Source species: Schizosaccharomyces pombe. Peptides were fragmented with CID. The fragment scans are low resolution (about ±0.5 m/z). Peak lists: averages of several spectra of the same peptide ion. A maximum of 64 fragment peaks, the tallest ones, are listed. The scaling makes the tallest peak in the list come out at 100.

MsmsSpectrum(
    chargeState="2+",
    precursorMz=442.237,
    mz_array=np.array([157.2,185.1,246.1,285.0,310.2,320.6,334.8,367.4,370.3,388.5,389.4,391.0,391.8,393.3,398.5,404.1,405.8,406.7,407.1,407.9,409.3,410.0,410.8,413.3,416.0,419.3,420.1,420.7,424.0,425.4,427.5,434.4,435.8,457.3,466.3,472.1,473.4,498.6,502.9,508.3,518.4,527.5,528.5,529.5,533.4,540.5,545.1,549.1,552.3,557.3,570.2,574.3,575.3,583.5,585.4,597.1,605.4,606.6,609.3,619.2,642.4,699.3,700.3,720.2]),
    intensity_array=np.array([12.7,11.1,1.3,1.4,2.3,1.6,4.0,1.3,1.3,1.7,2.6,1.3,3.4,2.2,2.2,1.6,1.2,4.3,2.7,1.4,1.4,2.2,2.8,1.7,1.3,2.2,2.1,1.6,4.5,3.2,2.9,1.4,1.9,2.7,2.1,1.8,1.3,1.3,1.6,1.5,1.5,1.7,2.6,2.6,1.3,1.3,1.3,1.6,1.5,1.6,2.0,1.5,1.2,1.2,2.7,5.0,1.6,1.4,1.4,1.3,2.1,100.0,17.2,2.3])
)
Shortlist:
#1 AIGNAFYK (prob. 99%)
Cleavages seen: 5 of 7 | Source protein: DnaJ homolog subfamily C member 7 homolog (SPBC543.02c, Q9HGM9) | Protein positions: 28-35
Ion assignments:
699.3  y6
700.3  y6 isotope
157.2  a2
185.1  b2
457.3  y3
528.5  y4
310.2  y2
642.4  y5